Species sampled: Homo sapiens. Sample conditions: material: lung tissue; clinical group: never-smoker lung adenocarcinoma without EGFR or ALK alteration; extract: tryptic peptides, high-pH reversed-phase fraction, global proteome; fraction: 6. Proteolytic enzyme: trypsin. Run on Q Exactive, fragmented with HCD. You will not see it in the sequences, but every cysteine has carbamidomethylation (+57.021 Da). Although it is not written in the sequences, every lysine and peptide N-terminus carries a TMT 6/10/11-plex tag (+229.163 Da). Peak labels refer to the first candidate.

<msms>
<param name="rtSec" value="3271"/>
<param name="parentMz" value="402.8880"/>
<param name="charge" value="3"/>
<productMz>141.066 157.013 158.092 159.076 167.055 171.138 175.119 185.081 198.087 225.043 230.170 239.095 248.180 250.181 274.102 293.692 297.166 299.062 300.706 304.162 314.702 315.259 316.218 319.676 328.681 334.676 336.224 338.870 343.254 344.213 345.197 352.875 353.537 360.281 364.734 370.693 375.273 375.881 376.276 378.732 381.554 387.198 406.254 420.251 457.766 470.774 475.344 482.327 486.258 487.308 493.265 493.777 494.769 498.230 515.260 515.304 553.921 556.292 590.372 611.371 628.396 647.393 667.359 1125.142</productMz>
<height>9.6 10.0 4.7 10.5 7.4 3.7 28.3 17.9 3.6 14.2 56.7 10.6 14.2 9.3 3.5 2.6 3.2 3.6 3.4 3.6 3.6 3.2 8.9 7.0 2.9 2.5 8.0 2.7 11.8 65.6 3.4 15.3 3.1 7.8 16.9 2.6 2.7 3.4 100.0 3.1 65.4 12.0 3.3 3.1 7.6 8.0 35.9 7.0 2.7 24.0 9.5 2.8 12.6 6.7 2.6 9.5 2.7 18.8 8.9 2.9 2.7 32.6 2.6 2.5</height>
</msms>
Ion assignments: y1+ +R (175.119) | y2+ +E (304.162) | b1+ +L (343.254) | b2++ +R (250.181) | b3+ +E (628.396) | b3++ (314.702) | b4++ +Q (378.732) | y1-NH3+ (158.092) | y3-CH4SO+ (387.198) | y4-CH4SO+ (515.260) | b2-NH3+ (482.327) | b3-NH3+ (611.371) | a1+ (315.259) | precursor-CH4SO+++ (381.554) | cleaved tag (230.170)
Best match: LREQM(ox)ER
Estimated probability: 0.90
PTMs: oxidation on M5; Chemical formula: C46[13C]4H88N15[15N]O16S; Precursor mass error: +2.7 ppm; Explained intensity: 28%; Bond coverage: 6 of 6; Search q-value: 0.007; Residues the ladder does not order: none